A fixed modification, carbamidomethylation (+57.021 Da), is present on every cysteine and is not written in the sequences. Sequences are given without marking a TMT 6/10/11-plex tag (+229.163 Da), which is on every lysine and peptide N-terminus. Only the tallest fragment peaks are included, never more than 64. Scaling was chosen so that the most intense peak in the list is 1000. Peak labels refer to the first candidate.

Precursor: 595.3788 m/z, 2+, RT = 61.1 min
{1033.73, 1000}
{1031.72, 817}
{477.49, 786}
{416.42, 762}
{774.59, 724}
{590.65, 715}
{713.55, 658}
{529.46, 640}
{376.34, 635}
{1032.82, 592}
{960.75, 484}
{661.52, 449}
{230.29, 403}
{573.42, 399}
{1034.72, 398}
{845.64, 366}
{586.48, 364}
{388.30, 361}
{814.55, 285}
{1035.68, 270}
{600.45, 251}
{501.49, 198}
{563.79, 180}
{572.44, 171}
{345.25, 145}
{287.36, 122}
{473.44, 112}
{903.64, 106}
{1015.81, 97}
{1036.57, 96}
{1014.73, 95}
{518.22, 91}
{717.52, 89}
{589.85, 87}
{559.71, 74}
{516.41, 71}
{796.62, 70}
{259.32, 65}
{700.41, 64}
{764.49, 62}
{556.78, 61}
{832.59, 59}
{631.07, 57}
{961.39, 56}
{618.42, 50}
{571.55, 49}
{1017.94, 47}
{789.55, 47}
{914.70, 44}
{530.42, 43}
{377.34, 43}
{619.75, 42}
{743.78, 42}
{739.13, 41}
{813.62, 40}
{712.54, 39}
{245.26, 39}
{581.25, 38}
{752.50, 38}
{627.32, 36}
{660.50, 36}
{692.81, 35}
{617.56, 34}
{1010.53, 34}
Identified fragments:
* 376.34 = y1
* 477.49 = y2
* 590.65 = y3
* 661.52 = y4
* 774.59 = y5
* 903.64 = y6
* 287.36 = b1
* 416.42 = b2
* 529.46 = b3
* 600.45 = b4
* 713.55 = b5
* 814.55 = b6
* 796.62 = b6-H2O
* 259.32 = a1
* 388.30 = a2
* 501.49 = a3
* 572.44 = y3-H2O or a4
* 586.48 = prec-H2O^2
* 377.34 = y1+i
* 530.42 = b3+i
Best candidate: GELALTK - high
Elemental formula: C48[13C]8H98N10[15N]2O15
Monoisotopic mass: 1188.7484 Da
Share of listed intensity explained: 52%
Backbone bonds with an ion: 6 of 6
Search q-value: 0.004
Measured neutral mass: 1188.743 Da
Specificity: one end was not made by the enzyme
Residues the ladder does not order: none

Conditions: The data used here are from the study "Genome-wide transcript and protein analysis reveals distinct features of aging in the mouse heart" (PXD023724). The sample was prepared from Mus musculus. Cross-sectional aging study of hearts from genetically diverse Diversity Outbred mice at 6, 12 and 18 months of age, combining transcriptome and TMT proteome data to find age-related changes and genetic loci modulating them. Ten mice of mixed age and sex were labelled per TMT 10-plex batch, and each batch was fractionated. Sample details: strain: Diversity Outbred; material: heart; mixed in run: 10 mice of ages 6, 12 and 18 months, both sexes. Digested with trypsin. Spectra from Orbitrap Fusion, fragmentation method CID. Fragment tolerance: 0.5 m/z.